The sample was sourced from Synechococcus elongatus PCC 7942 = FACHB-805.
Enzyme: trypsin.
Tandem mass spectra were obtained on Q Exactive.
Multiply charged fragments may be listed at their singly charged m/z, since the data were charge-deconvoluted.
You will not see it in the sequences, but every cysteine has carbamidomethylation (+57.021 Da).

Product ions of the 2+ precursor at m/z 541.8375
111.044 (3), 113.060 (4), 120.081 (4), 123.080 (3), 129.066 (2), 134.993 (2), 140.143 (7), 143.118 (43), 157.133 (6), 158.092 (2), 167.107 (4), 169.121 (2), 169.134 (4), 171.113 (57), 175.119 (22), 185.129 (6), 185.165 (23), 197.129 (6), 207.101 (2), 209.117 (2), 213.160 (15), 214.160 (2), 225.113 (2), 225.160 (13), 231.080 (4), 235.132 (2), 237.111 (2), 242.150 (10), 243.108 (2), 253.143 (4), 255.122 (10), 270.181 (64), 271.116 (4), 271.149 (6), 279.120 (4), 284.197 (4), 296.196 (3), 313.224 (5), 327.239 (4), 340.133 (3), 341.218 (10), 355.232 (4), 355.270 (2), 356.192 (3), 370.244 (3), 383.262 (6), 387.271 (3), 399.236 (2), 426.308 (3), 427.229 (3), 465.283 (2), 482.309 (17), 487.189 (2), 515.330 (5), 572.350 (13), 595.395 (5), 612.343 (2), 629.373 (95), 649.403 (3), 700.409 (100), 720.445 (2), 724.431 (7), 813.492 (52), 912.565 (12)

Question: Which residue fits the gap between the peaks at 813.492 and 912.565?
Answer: A difference of 99.073 is observed; it matches valine (V), residue mass 99.068.

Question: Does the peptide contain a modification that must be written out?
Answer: Nope.

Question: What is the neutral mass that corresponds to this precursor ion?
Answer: Multiplying (m/z − 1.00728) by 2 gives a neutral mass of 1081.660 Da.

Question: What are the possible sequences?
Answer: GIVLAGGGALVR (99%)

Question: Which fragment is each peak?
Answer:
* 175.119 = y1
* 387.271 = y3
* 515.330 = y5
* 572.350 = y6
* 629.373 = y7
* 700.409 = y8
* 813.492 = y9
* 912.565 = y10
* 171.113 = b2
* 270.181 = b3
* 383.262 = b4
* 158.092 = y1-NH3
* 370.244 = y3-NH3
* 612.343 = y7-NH3
* 143.118 = a2
* 355.270 = a4
* 129.066 = int. AG
* 157.133 = int. LA-CO
* 185.129 = int. LA
* 185.165 = int. IV-CO
* 213.160 = int. IV
* 242.150 = int. LAG
* 243.108 = int. AGGG
* 284.197 = int. VLA
* 341.218 = int. VLAG

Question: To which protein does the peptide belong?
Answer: Cell shape-determining protein MreB (mreB, Q31RI7), residues 286 to 297.

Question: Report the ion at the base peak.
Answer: m/z 700.409 is y8: the last 8 residues (AGGGALVR), charge 1+.